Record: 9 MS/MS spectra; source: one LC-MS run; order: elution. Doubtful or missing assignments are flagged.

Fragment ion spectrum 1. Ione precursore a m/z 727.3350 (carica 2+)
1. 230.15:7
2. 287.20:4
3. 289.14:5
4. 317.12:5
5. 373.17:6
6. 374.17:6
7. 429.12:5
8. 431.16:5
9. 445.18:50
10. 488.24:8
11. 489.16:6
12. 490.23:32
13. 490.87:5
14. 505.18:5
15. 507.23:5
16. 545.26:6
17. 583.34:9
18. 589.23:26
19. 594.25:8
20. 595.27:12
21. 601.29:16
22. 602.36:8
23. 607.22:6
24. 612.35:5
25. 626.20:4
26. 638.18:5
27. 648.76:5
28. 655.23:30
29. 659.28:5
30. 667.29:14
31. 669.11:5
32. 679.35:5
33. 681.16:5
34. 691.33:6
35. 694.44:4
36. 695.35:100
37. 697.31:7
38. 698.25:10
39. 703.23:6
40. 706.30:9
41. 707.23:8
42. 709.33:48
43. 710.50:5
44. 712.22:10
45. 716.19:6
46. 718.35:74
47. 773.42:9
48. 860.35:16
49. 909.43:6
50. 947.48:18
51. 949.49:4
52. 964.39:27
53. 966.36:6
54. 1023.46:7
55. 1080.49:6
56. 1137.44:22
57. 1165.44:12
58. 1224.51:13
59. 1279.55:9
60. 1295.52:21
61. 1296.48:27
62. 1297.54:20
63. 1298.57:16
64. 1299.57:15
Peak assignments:
- 507.23: y4
- 594.25: y5 +S
- 681.16: y6 +S
- 909.43: y10
- 966.36: y11 +G
- 1023.46: y12 +G
- 1080.49: y13 +G
- 1137.44: y14 +G
- 317.12: b1 +(tmt)-S
- 374.17: b2 +G
- 431.16: b3 +G
- 488.24: b4 +G
- 545.26: b5 +G
- 659.28: b7 +GG
- 716.19: b8 +G
- 773.42: b9 +G
- 860.35: b10 +S
- 947.48: b11 +S
- 1165.44: b12 +W(diox)
- 1279.55: b14 +GG
- 490.23: y4-NH3
- 949.49: y11-NH3
- 698.25: b8-H2O
- 718.35: precursor-H2O++
Call: (tmt)-SGGGGGGGGSSW(diox)GGR, 90%

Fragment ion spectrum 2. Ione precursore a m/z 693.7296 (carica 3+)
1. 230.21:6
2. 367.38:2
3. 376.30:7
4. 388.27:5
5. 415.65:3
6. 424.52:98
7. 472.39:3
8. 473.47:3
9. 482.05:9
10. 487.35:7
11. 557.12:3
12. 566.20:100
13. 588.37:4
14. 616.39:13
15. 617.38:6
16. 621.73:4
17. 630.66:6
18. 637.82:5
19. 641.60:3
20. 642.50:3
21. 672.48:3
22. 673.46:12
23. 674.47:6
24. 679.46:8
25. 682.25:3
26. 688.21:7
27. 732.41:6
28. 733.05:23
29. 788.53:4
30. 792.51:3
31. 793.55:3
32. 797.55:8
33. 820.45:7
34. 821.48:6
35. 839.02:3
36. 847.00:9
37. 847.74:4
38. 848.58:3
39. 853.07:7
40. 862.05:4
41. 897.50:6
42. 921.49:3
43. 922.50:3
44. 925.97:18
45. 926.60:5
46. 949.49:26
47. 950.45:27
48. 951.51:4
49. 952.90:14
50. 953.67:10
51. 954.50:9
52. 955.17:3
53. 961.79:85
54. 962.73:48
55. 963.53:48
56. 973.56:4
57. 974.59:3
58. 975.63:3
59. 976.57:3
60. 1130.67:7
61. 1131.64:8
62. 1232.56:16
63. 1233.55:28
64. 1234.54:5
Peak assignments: nothing assigned
Call: unassigned

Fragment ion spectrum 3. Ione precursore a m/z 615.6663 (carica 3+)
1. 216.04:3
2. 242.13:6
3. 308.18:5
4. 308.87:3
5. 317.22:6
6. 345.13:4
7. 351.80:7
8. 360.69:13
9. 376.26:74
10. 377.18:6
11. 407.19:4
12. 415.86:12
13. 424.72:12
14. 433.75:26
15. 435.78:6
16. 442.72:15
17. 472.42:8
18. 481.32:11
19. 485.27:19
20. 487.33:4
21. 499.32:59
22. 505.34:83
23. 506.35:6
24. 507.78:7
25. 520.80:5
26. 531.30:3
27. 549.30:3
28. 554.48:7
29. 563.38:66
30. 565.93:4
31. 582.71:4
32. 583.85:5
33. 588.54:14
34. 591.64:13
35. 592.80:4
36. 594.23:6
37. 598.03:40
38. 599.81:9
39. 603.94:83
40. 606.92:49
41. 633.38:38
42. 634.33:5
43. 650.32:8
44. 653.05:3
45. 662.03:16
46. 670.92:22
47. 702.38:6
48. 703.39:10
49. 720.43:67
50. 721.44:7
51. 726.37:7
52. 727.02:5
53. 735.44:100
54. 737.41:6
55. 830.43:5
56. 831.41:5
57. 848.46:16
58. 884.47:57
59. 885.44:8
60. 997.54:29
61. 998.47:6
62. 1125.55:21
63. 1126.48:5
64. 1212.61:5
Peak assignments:
- 376.26: y1 +K(tmt)
- 505.34: y2 +E
- 633.38: y3 +Q
- 317.22: y3++
- 720.43: y4 +S
- 360.69: y4++
- 848.46: y5 +Q
- 424.72: y5++
- 481.32: y6++ +I
- 650.32: b4
- 737.41: b5 +S
- 884.47: b6 +M(ox)
- 442.72: b6++
- 997.54: b7 +I
- 499.32: b7++
- 1125.55: b8 +Q
- 1212.61: b9 +S
- 606.92: b9++
- 670.92: b10++ +Q
- 735.44: b11++ +E
- 487.33: y2-H2O
- 702.38: y4-H2O
- 703.39: y4-NH3
- 830.43: y5-H2O
- 472.42: y6-H2O++
- 433.75: b6-H2O++
- 662.03: b10-H2O++
- 563.38: b3 or b8++
- 598.03: b9-H2O++ or y8++
- 377.18: y1 iso1
- 506.35: y2 iso1
- 634.33: y3 iso1
- 721.44: y4 iso1
- 885.44: b6 iso1
- 998.47: b7 iso1
- 1126.48: b8 iso1
Call: (tmt)-YGISSM(ox)IQSQEK(tmt), 99%

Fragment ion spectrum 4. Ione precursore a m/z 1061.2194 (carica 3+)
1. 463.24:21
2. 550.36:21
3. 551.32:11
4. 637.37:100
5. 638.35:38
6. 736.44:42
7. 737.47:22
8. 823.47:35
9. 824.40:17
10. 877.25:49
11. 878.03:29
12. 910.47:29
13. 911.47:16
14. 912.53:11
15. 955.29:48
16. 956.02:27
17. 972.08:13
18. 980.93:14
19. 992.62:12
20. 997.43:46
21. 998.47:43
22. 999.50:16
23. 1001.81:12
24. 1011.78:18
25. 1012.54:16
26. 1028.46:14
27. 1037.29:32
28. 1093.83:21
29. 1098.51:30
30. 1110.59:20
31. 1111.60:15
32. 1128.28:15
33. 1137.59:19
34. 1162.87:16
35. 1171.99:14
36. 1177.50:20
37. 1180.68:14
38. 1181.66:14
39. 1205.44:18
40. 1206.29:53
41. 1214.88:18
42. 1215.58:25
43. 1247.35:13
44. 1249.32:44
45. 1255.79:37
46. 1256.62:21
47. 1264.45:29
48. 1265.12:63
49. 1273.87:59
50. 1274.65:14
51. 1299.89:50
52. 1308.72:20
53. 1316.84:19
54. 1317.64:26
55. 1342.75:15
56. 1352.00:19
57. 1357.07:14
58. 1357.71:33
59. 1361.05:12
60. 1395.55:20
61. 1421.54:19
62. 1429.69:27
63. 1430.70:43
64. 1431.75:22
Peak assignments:
- 463.24: y2 +SK(tmt)
- 550.36: y3 +S
- 637.37: y4 +S
- 736.44: y5 +V
- 823.47: y6 +S
- 910.47: y7 +S
- 997.43: y8 +S
- 1110.59: y9 +L
- 1181.66: y10 +A
- 877.25: y16++
- 955.29: y17++ +R
- 1011.78: y18++ +L
- 1205.44: y23++
- 1429.69: b14
- 1316.84: b27++
- 638.35: y4 iso1
- 737.47: y5 iso1
- 824.40: y6 iso1
- 911.47: y7 iso1
- 1111.60: y9 iso1
Call: IEVQDTSGGTTALRPSASTQALSSSVSSSK(tmt), 90%

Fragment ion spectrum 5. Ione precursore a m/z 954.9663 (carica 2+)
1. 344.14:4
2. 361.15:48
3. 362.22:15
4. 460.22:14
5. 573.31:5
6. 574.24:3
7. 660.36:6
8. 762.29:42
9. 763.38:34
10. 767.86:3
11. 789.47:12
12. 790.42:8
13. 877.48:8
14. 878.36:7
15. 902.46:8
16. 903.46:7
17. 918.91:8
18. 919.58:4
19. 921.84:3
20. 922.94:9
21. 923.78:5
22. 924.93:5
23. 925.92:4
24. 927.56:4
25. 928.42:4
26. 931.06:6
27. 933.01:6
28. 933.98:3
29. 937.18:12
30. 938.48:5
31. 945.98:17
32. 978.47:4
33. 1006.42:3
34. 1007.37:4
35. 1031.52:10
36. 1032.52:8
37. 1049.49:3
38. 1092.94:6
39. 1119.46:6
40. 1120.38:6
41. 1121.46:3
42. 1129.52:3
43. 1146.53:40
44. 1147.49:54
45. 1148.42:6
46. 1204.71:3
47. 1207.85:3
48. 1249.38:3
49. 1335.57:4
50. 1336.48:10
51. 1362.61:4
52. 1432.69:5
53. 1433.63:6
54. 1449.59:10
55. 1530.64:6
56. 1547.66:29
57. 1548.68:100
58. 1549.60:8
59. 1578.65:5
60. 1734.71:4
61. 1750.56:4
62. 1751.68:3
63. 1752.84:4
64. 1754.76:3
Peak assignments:
- 361.15: y2 +WR
- 762.29: y7
- 877.48: y8 +D
- 1006.42: y9 +E
- 1119.46: y10 +L
- 1335.57: y12 +SE
- 460.22: b2 +(tmt)-TE
- 573.31: b3 +L
- 660.36: b4 +S
- 902.46: b6 +EL
- 1031.52: b7 +E
- 1146.53: b8 +D
- 1432.69: b12
- 1547.66: b13 +D
- 344.14: y2-NH3
- 1129.52: b8-NH3
- 1530.64: b13-NH3
- 789.47: b5 or y14++
- 362.22: y2 iso1
- 1120.38: y10 iso1
Call: (tmt)-TELSELEDGSAADWR with an M+1 precursor, 99%

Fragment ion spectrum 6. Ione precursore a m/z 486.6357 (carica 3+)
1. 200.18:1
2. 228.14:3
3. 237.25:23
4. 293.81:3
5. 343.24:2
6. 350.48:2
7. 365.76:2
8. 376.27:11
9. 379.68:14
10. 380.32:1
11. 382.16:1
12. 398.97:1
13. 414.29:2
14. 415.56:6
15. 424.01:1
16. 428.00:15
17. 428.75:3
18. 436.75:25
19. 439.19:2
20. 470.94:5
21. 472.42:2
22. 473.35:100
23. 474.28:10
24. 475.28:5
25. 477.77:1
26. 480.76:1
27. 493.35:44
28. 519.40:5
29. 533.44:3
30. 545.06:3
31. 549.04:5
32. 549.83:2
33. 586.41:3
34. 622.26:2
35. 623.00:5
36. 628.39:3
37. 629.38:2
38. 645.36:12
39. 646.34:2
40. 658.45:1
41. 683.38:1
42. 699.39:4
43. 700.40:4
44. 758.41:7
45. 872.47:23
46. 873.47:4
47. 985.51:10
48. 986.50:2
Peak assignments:
- 376.27: y1 +K(tmt)
- 473.35: y2 +P
- 237.25: y2++
- 586.41: y3 +L
- 293.81: y3++
- 700.40: y4 +N
- 343.24: b1 +(tmt)-I
- 645.36: b4 +MGN
- 758.41: b5 +L
- 379.68: b5++
- 872.47: b6 +N
- 436.75: b6++
- 985.51: b7 +L
- 628.39: b4-NH3
- 428.00: b6-H2O++
- 646.34: b4 iso1
- 873.47: b6 iso1
- 986.50: b7 iso1
Call: (tmt)-IMGNLNLPK(tmt), 99%

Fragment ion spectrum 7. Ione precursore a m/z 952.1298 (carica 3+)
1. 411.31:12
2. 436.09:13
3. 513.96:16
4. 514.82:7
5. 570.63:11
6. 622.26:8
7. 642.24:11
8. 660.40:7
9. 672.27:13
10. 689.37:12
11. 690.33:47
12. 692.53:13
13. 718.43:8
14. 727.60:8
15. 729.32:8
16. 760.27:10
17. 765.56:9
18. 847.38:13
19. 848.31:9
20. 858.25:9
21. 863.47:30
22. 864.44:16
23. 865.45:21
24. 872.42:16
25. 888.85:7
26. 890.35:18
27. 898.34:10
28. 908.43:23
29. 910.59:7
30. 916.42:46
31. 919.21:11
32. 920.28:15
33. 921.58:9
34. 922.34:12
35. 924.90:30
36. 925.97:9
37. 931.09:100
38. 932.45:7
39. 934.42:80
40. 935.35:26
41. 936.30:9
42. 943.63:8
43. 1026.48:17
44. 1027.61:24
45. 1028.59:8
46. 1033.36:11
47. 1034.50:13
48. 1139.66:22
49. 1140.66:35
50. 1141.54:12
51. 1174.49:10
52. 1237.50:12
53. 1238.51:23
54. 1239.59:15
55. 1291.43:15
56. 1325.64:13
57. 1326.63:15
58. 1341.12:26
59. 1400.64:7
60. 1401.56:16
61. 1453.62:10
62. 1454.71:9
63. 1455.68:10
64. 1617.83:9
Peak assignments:
- 411.31: y3 +HVR
- 689.37: y5 +YD
- 760.27: y6 +A
- 847.38: y7 +S
- 934.42: y8 +S
- 1033.36: y9 +V
- 1237.50: y11 +GM(ox)
- 1400.64: y12 +Y
- 858.25: y16++
- 622.26: b3 +(tmt)-YTQ
- 863.47: b5 +LQ
- 1026.48: b6 +Y
- 1139.66: b7 +I
- 1325.64: b9 +GE
- 672.27: y5-NH3
- 916.42: y8-H2O
- 718.43: b4-NH3 or b11-H2O++
- 1453.62: y13-H2O or b11
- 848.31: y7 iso1
- 864.44: b5 iso1
- 935.35: y8 iso1
Call: (tmt)-YTQLQYIGEGAYGM(ox)VSSAYDHVR with an M+1 precursor, 95%

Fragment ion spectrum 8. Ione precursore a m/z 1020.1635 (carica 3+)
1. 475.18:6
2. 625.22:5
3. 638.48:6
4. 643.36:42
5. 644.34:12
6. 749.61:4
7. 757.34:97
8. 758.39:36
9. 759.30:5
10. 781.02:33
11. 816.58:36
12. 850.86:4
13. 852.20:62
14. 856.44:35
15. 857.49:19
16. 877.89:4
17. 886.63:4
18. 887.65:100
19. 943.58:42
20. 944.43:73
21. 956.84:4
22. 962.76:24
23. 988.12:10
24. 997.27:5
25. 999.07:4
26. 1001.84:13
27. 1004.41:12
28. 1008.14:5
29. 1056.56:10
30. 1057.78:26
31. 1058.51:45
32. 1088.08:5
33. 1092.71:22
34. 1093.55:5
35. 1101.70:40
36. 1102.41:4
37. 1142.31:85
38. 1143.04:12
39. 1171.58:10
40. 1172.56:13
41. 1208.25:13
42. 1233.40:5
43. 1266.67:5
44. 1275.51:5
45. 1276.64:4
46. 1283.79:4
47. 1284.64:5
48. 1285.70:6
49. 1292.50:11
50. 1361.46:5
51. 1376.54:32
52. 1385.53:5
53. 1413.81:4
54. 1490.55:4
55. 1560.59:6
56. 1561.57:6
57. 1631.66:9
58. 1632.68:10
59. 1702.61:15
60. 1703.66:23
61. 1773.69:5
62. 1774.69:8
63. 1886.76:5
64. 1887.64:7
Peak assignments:
- 475.18: y5
- 643.36: y7 +PA
- 757.34: y8 +N
- 856.44: y9 +V
- 943.58: y10 +S
- 1056.56: y11 +L
- 1171.58: y12 +D
- 1284.64: y13 +L
- 749.61: y16++ +AAA
- 1361.46: b9
- 1560.59: b11 +QA
- 781.02: b11++
- 1631.66: b12 +A
- 816.58: b12++
- 1702.61: b13 +A
- 852.20: b13++
- 1773.69: b14 +A
- 887.65: b14++
- 1886.76: b15 +L
- 944.43: b15++
- 1001.84: b16++ +D
- 1057.78: b17++ +L
- 1101.70: b18++ +S
- 1208.25: b20++ +VN
- 1292.50: b22++ +PA
- 1413.81: b25++ +SVG
- 1266.67: y13-H2O
- 1092.71: b18-H2O++
- 1142.31: b19-H2O++
- 644.34: y7 iso1
- 758.39: y8 iso1
- 857.49: y9 iso1
- 1561.57: b11 iso1
- 1632.68: b12 iso1
- 1887.64: b15 iso1
Call: (tmt)-LEEEDEEEEQAAAALDLSVNPASVGGR with an M+1 precursor, 80%; (tmt)-LEEEDEEEEQ(deam)AAAALDLSVNPASVGGR, 10%
Either deamidation, or the instrument picked a heavier isotope.

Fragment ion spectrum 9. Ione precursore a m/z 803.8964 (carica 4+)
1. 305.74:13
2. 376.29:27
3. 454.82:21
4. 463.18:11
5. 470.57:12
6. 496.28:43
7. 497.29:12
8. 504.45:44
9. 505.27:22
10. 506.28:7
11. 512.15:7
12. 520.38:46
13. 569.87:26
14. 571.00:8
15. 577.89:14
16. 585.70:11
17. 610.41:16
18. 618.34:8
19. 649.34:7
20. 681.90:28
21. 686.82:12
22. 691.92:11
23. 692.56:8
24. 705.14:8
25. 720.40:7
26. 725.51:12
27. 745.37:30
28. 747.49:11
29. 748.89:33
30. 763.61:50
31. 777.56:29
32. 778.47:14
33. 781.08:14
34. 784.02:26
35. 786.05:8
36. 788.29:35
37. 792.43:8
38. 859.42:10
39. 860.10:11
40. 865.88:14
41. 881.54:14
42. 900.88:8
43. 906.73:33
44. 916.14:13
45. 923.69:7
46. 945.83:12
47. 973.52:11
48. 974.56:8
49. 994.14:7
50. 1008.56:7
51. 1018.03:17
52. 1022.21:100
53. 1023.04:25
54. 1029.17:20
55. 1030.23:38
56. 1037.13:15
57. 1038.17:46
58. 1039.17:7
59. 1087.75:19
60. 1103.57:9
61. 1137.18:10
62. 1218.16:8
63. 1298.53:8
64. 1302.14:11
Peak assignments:
- 376.29: y1 +K(tmt)
- 618.34: y3 +IE
- 747.49: y4 +E
- 916.14: y12++
- 649.34: y13+++ +D
- 1022.21: y14++ +P
- 681.90: y14+++
- 1087.75: y15++ +M
- 725.51: y15+++
- 1137.18: y16++ +V
- 906.73: y19+++ +PW(diox)E
- 496.28: b2 +(tmt)-EH
- 520.38: b6++
- 585.70: b7++ +M
- 691.92: b9++ +PD
- 1298.53: b18++
- 865.88: b18+++
- 859.42: y11++ or y5-NH3
- 973.52: y6 or y13++
- 497.29: b2 iso1
Call: (tmt)-EHPW(diox)EVMPDLYFYRDPEEIEK(tmt), 70%; (tmt)-EHPWEVM(diox)PDLYFYRDPEEIEK(tmt), 10%
Too few site-determining ions to place the modification firmly.

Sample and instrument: Sample organism: Homo sapiens. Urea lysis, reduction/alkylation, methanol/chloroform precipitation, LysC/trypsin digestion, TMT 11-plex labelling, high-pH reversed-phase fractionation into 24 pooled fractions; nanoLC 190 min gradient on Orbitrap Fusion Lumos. The proteins underwent trypsin digestion. Fragment spectra were generated by CID and measured on Orbitrap Fusion Lumos. MS2 resolution: low (0.5 m/z tolerance).